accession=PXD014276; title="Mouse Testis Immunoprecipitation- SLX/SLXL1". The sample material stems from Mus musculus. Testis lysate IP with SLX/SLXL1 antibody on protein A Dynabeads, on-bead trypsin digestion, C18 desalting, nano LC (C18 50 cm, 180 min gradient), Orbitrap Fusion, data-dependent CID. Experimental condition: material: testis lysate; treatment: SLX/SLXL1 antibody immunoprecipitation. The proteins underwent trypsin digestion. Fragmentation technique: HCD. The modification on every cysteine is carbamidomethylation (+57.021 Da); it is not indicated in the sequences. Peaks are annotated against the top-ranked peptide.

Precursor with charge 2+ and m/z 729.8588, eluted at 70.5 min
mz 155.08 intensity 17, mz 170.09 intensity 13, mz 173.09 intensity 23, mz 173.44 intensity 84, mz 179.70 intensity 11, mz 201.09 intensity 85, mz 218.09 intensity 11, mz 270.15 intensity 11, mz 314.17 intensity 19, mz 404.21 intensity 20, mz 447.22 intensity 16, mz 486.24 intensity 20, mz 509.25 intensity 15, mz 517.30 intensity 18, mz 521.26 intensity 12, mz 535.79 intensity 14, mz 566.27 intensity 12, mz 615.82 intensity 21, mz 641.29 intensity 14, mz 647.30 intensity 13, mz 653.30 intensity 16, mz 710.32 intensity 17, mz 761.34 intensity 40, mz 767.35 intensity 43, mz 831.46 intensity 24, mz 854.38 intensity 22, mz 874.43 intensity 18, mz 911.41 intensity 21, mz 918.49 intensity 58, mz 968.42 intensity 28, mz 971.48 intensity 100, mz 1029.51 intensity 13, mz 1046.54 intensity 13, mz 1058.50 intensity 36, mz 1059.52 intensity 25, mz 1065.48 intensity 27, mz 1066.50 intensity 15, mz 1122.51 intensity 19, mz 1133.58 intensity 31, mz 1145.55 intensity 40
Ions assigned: 447.22 [y4]; 647.30 [y6 +EA]; 761.34 [y7 +N]; 874.43 [y8 +L]; 971.48 [y9 +P]; 486.24 [y9²⁺]; 1058.50 [y10 +S]; 1145.55 [y11 +S]; 201.09 [b2 +AE]; 314.17 [b3 +L]; 173.09 [a2]
Leading candidate: AELSSPLNEADGQK
ID confidence: 0.99
Also possible: none
Molecular formula: C60H99N17O25
Intensity explained: 39%
Backbone bonds with an ion: 8 of 13
Protein: BBSome complex member BBS2 (Bbs2, Q9CWF6)
Position in protein: 361-374
Species: Mus musculus
Measured neutral mass: 1457.703 Da
Order taken from the database: A1-E2, E9-A10, D11-K14
Probably mixed in: DDPSQSTNVLGEAK/2 at m/z 730.85, with 404.21 [y4]; 831.46 [y8]; 918.49 [y9]; 1133.58 [y11]